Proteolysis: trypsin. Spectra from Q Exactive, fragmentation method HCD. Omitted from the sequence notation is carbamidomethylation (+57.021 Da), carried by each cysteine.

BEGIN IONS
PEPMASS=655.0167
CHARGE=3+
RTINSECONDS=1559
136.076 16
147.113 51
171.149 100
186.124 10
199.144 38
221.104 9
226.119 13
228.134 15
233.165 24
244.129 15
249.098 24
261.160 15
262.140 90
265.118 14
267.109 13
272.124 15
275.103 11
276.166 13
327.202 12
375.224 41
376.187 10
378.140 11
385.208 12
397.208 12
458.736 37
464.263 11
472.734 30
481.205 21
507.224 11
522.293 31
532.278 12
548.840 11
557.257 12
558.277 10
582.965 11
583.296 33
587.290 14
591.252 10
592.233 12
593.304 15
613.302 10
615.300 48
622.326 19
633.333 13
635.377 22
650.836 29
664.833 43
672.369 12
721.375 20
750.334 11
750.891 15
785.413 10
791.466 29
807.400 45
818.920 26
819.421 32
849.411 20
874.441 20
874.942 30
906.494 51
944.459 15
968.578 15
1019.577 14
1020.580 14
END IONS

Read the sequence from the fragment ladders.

For precursor m/z 655.0167 and charge 3+: neutral mass 1962.028 Da.

y series from the C-terminal end, starting value H2O + H+ (19.018):
y1 147.113: +128.095 = K
y2 262.140: +115.027 = D
y3 375.224: +113.084 = L/I
y4 522.293: +147.069 = F
y5 635.377: +113.084 = L/I
y(n) 791.466: +156.089 = a gap (could be R, or G + V, in either order)
y(n) 906.494: +115.028 = D
y(n) 1019.577: +113.083 = L/I
Subtracting the last y ion from MH+: 943.46 = residues left unassigned

Here is the b series, read from the N-terminus and starting from a proton (1.007):
b2 199.144: +198.137 = possibly V + V
b3 327.202: +128.058 = Q
b4 464.263: +137.061 = H
b5 593.304: +129.041 = E
b7 807.400: +214.096 = a gap (could be D + V, in either order)
b8 944.459: +137.059 = H

Combined: <gap 198.137>QHE<gap 214.096>HLD<gap 156.089>LFLDK. These steps give only the mass of each gap. I and L are not distinguished.

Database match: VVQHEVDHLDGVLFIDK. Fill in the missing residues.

The gap of 198.137 is VV, calculated 198.137.
The gap of 214.096 is VD, calculated 214.095.
The gap of 156.089 is GV, calculated 156.090.
Its calculated mass is 1962.021 Da, and the precursor gives 1962.028.

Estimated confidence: 0.99
What each peak is: 171.149 (a2), 262.140 (y2), 906.494 (y8), 147.113 (y1), 615.300 (b11²⁺), 807.400 (b7), 664.833 (b12²⁺), 375.224 (y3), 199.144 (b2), 819.421 (y14²⁺ iso1), 522.293 (y4), 874.942 (y15-NH3²⁺ iso1), 472.734 (b8²⁺), 791.466 (y7), 818.920 (y14²⁺), 249.098 (internal HE-H2O), 233.165 (internal LF-CO), 635.377 (y5), 481.205 (internal HEVD), 721.375 (b13²⁺), 874.441 (y15-NH3²⁺), 593.304 (b5), 944.459 (b8), 272.124 (internal DGV), 244.129 (y2-H2O), 261.160 (internal LF), 228.134 (internal VQ), 1020.580 (y9 iso1), 1019.577 (y9), 267.109 (internal HE), 327.202 (b3), 385.208 (internal LDGV), 464.263 (b4), 376.187 (internal FID)